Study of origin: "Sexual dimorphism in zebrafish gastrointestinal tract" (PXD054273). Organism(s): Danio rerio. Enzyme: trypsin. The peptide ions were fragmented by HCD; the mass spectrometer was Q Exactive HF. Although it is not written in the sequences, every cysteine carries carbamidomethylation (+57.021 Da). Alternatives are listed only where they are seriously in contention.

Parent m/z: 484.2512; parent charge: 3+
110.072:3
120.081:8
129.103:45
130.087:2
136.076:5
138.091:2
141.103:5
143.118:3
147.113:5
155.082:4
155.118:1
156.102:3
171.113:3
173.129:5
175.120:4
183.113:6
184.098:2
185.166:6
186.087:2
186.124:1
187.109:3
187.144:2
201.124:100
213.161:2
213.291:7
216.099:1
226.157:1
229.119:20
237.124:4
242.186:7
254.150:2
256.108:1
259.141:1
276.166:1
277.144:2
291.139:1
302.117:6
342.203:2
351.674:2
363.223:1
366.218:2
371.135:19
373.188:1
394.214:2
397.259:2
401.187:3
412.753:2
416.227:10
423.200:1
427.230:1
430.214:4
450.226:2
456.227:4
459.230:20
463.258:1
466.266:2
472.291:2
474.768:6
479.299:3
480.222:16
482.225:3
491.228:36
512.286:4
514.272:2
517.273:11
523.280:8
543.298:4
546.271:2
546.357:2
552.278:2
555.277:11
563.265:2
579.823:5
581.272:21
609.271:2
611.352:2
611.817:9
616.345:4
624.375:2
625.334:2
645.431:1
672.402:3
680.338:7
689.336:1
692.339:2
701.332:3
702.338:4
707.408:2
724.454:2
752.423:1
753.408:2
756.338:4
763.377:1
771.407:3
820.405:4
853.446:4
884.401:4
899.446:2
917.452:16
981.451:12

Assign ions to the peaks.
y1 175.12, y2 276.17, y3 423.20, y4 480.22, y5 581.27, y5 2+ 291.14, y6 680.34, y8 884.40, y9 981.45, y9 2+ 491.23, y10 2+ 555.28, y11 2+ 611.82, b2 229.12, b3 342.20, b6 624.38, b7 771.41, y2-NH3 259.14, y4-CH4SO 416.23, y5-CH4SO 517.27, y5-H2O 563.27, y6-CH4SO 616.35, y7-CH4SO 763.38, y9-CH4SO 917.45, y9-CH4SO 2+ 459.23, y9-H2O 2+ 482.23, y10-CH4SO 2+ 523.28, y10-H2O 2+ 546.27, y11-CH4SO 2+ 579.82, b7-CH4SO 707.41, b8-NH3 853.45, b8-NH3 2+ 427.23, a2 201.12, PG internal 155.08, KP internal 226.16, LK internal 242.19, PGM[Oxidation] internal 302.12, PGM[Oxidation]V internal 401.19, KPGM[Oxidation] internal 430.21

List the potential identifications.
DLLKPGM[Oxidation]VTGM[Oxidation]TR, very strong, 99%

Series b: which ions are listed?
b2, b3, b6 and b7.

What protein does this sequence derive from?
Leukocyte elastase inhibitor isoform X1 (serpinb1, A0AC58I2K6), residues 146 to 158.

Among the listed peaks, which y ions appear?
y1, y2, y3, y4, y5, y6, y8, y9, y10 and y11.